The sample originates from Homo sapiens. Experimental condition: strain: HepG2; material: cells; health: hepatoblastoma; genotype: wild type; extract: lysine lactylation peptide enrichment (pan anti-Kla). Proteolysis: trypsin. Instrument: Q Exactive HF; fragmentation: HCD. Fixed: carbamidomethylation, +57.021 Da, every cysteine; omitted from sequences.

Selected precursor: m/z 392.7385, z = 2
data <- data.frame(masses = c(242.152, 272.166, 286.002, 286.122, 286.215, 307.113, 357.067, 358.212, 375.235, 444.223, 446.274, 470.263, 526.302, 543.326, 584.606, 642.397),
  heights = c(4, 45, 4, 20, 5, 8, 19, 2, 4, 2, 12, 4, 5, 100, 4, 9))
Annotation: 375.235: y2, 446.274: y3, 543.326: y4, 272.166: y4++, 642.397: y5, 242.152: b3, 358.212: y2-NH3, 526.302: y4-NH3
Best candidate: AAVPAK(+72.02)R
Confidence: likely, 75%
Not ruled out: something unlisted (long shot, 25%)
Measured neutral mass: 783.462 Da